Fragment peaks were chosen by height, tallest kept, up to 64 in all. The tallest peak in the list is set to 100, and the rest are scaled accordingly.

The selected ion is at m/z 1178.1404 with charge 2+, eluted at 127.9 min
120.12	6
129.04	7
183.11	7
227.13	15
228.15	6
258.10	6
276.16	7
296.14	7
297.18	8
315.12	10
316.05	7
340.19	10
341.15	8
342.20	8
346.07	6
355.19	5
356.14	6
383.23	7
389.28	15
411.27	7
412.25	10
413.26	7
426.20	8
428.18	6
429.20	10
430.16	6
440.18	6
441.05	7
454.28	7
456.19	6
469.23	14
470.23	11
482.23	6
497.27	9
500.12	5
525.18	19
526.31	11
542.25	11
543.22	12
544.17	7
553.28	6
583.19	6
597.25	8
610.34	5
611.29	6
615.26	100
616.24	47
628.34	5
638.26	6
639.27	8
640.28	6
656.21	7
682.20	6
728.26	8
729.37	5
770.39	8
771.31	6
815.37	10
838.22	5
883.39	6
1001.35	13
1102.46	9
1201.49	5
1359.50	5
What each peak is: 276.16 (y2), 389.28 (y3), 615.26 (y5), 728.26 (y6), 815.37 (y7), 1001.35 (y9), 1102.46 (y10), 1201.49 (y11), 315.12 (b4), 429.20 (b5), 542.25 (b6), 770.39 (b8), 883.39 (b9), 258.10 (y2-H2O), 500.12 (y4-H2O), 597.25 (y5-H2O), 297.18 (b4-H2O), 411.27 (b5-H2O), 412.25 (b5-NH3), 525.18 (b6-NH3), 638.26 (b7-NH3), 616.24 (y5 M+1)
Suggested sequence: AGVSNLLDILSAVTGQ[Deamidated]SIPELEK
Probability correct: 95%
PTMs: deamidation on Q16
Chemical formula: C103H175N25O37
Bonds covered: 13 of 22
Precursor neutral mass: 2354.266 Da
Order not shown by the fragments: A1-S4, L7-D8, L10-A12, G15-Q16, P19-E20, E22-K23

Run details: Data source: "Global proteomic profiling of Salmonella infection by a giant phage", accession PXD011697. The origin of the sample is Salmonella phage SPN3US. Conditions of this sample: material: cells; medium: M9CA medium with glucose. Protein digestion was performed with trypsin. The spectra were recorded on Orbitrap Fusion Lumos. Fragment tolerance: 0.5 m/z.